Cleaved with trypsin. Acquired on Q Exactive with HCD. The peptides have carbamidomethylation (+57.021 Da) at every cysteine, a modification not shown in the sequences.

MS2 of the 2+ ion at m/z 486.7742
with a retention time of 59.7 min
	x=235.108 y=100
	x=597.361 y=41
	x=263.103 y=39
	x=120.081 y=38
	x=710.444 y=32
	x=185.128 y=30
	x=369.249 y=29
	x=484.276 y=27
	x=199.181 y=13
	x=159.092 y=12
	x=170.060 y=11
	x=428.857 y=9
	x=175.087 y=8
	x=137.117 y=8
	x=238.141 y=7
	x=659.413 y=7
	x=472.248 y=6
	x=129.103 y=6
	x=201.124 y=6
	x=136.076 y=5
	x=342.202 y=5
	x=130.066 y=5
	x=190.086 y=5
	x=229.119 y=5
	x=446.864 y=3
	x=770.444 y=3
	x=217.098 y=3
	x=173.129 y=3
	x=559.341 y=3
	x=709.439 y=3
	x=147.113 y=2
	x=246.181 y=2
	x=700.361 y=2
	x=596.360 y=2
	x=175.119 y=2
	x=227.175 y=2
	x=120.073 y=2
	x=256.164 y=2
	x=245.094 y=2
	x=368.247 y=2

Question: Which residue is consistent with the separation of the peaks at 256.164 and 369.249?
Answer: Gap: 113.085 | Match: leucine or isoleucine (L/I) | Residue mass: 113.084

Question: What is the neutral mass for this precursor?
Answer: Taking the proton mass 1.00728 off the m/z and then multiplying by 2 gives 971.534 Da.

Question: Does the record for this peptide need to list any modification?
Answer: Yep: a heavy SILAC label on R8.

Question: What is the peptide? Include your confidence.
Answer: DFLLDIAR(+10) (very strong, 99%)

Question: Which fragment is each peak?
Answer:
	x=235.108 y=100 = a2
	x=597.361 y=41 = y5
	x=263.103 y=39 = b2
	x=120.081 y=38 = Imm-F
	x=710.444 y=32 = y6
	x=185.128 y=30 = y1
	x=369.249 y=29 = y3
	x=484.276 y=27 = y4
	x=199.181 y=13 = internal LL-CO
	x=159.092 y=12 = unassigned
	x=170.060 y=11 = unassigned
	x=428.857 y=9 = unassigned
	x=175.087 y=8 = unassigned
	x=137.117 y=8 = unassigned
	x=238.141 y=7 = unassigned
	x=659.413 y=7 = unassigned
	x=472.248 y=6 = unassigned
	x=129.103 y=6 = unassigned
	x=201.124 y=6 = internal LD-CO
	x=136.076 y=5 = unassigned
	x=342.202 y=5 = internal LLD
	x=130.066 y=5 = unassigned
	x=190.086 y=5 = unassigned
	x=229.119 y=5 = internal LD
	x=446.864 y=3 = unassigned
	x=770.444 y=3 = unassigned
	x=217.098 y=3 = unassigned
	x=173.129 y=3 = unassigned
	x=559.341 y=3 = unassigned
	x=709.439 y=3 = unassigned
	x=147.113 y=2 = unassigned
	x=246.181 y=2 = unassigned
	x=700.361 y=2 = unassigned
	x=596.360 y=2 = unassigned
	x=175.119 y=2 = unassigned
	x=227.175 y=2 = internal LL
	x=120.073 y=2 = unassigned
	x=256.164 y=2 = y2
	x=245.094 y=2 = b2-H2O
	x=368.247 y=2 = unassigned

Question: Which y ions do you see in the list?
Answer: y1, y2, y3, y4, y5 and y6.

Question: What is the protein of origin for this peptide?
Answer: Transcription initiation factor TFIID subunit 9B (TAF9B, Q9HBM6, Homo sapiens), residues 90 to 97; number of other genes with the same peptide: 1.

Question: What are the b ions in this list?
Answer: b2.